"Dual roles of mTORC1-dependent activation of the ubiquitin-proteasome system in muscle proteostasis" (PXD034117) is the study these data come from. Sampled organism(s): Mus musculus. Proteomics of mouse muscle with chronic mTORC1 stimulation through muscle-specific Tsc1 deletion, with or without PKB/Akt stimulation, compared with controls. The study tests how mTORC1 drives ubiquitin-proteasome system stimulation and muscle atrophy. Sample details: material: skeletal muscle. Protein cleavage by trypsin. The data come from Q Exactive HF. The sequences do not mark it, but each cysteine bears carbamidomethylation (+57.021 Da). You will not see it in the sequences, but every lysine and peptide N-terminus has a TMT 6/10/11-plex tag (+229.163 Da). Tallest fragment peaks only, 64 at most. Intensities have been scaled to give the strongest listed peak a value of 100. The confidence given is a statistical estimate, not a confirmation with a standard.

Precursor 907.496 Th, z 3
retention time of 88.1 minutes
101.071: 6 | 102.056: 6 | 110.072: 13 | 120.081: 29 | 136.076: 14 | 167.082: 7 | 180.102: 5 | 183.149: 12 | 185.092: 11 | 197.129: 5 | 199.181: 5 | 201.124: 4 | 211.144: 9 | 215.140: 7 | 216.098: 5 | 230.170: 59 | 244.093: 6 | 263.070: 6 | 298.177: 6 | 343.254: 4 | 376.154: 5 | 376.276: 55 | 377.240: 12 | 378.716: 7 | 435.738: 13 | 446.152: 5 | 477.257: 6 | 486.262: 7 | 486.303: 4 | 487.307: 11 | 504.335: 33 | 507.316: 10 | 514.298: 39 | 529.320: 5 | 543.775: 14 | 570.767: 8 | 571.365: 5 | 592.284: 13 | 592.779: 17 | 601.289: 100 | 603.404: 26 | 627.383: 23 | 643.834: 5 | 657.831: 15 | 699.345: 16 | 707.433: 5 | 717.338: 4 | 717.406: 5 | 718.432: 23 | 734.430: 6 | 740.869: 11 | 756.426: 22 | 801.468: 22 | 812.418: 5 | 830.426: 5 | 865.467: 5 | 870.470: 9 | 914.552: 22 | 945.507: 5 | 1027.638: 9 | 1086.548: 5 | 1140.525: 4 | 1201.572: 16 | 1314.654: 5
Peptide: FHIENTDDLTTLIIM(ox)DVQK
Confidence: 99%
Not ruled out: -
Molecular formula: C115[13C]8H200N26[15N]2O38S; Monoisotopic mass: 2719.4508 Da; Matched intensity: 81%; Cleavages seen: 14 of 18; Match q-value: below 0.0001; Residues the ladder does not order: T10-I14
Fragment matches:
* 376.276 = y1
* 504.335 = y2
* 603.404 = y3
* 718.432 = y4
* 865.467 = y5
* 377.240 = b1
* 514.298 = b2
* 627.383 = b3
* 756.426 = b4
* 378.716 = b4^2
* 870.470 = b5
* 435.738 = b5^2
* 486.262 = b6^2
* 1086.548 = b7
* 543.775 = b7^2
* 1201.572 = b8
* 601.289 = b8^2
* 1314.654 = b9
* 657.831 = b9^2
* 487.307 = y2-NH3
* 801.468 = y5-CH4SO
* 914.552 = y6-CH4SO
* 1027.638 = y7-CH4SO
* 477.257 = b6-H2O^2
* 592.284 = b8-H2O^2
* 592.779 = b8-NH3^2
* 699.345 = b10-H2O^2
* 486.303 = a2
* 197.129 = int LT-H2O
* 215.140 = int LT
* 216.098 = int NT
* 244.093 = int EN
* 263.070 = int M(ox)D
* 376.154 = int IM(ox)D
* 446.152 = int NTDD
* 101.071 = immonium Q
* 102.056 = immonium E
* 110.072 = immonium H
* 120.081 = immonium F
* 230.170 = tag ion